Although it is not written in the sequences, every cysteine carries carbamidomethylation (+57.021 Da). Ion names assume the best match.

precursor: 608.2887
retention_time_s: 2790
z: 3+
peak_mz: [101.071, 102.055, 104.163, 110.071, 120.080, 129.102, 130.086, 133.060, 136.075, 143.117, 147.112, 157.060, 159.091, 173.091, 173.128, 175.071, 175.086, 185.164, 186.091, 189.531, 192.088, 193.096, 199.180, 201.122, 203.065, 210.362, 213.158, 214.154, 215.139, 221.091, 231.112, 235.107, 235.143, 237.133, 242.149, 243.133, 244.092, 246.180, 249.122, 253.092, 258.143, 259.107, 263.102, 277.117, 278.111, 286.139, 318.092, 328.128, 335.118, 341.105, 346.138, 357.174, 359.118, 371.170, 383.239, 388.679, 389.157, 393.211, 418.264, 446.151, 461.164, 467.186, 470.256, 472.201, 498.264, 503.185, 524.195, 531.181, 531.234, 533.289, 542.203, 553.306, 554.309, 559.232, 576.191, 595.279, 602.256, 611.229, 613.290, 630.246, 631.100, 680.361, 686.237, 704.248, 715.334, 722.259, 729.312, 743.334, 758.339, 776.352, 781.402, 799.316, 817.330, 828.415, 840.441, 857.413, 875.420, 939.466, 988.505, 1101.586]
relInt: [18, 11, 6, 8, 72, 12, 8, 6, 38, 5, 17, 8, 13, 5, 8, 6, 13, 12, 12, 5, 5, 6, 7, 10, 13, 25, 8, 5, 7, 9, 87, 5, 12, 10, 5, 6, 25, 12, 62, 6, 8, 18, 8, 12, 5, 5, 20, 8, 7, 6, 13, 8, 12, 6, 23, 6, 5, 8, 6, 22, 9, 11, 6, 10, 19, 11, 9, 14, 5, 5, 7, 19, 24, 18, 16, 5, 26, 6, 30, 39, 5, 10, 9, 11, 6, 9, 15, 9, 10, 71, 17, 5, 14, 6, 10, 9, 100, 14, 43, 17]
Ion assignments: 101.071 imm. Q, 102.055 a1, 110.071 imm. H, 120.080 imm. F, 129.102 y1-H2O, 130.086 y1-NH3, 136.075 imm. Y, 147.112 y1, 175.071 int. SD-CO, 185.164 int. IV-CO, 203.065 int. SD, 213.158 int. IV, 214.154 int. QL-CO, 235.107 int. FS, 237.133 int. HV, 242.149 int. QL, 244.092 int. DQ, 246.180 y2, 249.122 a2, 253.092 int. DH, 259.107 b2-H2O, 277.117 b2, 318.092 int. SDD, 346.138 b3-H2O, 357.174 int. DQL, 359.118 int. DDQ, 383.239 y3, 388.679 y6 2+, 446.151 int. SDDQ, 461.164 b4-H2O, 467.186 int. DDHV, 470.256 int. DQLI, 472.201 int. DDQL, 498.264 y4, 531.181 int. YDDH, 576.191 b5-H2O, 595.279 y5-H2O, 613.290 y5, 704.248 b6-H2O, 722.259 b6, 758.339 y6-H2O, 776.352 y6, 817.330 b7-H2O, 857.413 y7-H2O, 875.420 y7, 988.505 y8, 1101.586 y9
Putative peptide: EFSDDQLIVYDDHVK
How sure: near certain, 99%
Chemical formula: C81H119N19O29
Calculated monoisotopic mass: 1821.8421 Da
Explained intensity: 60%
Bonds covered: 10 of 14
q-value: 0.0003
Measured neutral mass: 1821.844 Da

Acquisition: The sample comes from Actinia fragacea. Cleaved with trypsin. Source instrument: Q Exactive HF.